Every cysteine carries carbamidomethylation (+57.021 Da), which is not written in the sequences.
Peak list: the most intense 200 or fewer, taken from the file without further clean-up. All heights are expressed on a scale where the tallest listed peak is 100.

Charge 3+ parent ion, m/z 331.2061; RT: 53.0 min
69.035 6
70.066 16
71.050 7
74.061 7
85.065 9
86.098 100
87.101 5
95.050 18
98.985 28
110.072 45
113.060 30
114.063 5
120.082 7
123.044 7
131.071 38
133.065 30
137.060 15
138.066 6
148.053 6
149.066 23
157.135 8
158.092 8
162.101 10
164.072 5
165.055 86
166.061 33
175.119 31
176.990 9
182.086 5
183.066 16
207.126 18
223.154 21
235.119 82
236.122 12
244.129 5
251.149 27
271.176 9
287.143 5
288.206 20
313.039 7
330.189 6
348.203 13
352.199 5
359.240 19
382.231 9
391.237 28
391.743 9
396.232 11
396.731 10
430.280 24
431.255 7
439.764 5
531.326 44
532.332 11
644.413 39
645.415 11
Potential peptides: {"LPHLTAAIR": "very strong, 99%"}
Molecular formula: C45H78N14O11; Calculated monoisotopic mass: 990.5974 Da; Precursor mass error: -1.0 ppm; Intensity explained: 58%; Bonds covered: 8 of 8; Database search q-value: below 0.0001; Taxon: Streptococcus pneumoniae; Measured neutral mass: 990.596 Da; Stretches of unproven order: none
Matched peaks: Imm-P = 70.066, Imm-T = 74.061, Imm-L/I = 86.098, Imm-L/I isotope = 87.101, Imm-H = 110.072, y1-NH3 = 158.092, y1 = 175.119, y4-NH3^2+ = 207.126, internal HL-CO = 223.154, internal PH = 235.119, internal PH isotope = 236.122, internal TAA = 244.129, internal HL = 251.149, y2-NH3 = 271.176, y2 = 288.206, b3 = 348.203, internal HLT = 352.199, y3 = 359.240, y7-H2O^2+ = 382.231, y7^2+ = 391.237, y4 = 430.280, y8-NH3^2+ = 431.255, y8^2+ = 439.764, y5 = 531.326, y5 isotope = 532.332, y6 = 644.413, y6 isotope = 645.415

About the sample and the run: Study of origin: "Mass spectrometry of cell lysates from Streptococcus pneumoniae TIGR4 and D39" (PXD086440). Species listed for the study: Streptococcus pneumoniae TIGR4 and Streptococcus pneumoniae D39. Filtered lysates separated on Superdex 75 SEC; fractions 4-5 concentrated (10 kDa cutoff), run on 12% SDS-PAGE, Coomassie-stained bands excised and trypsin-digested; LC-MS/MS on Q Exactive HF. The digestion used trypsin. Instrument | Q Exactive HF.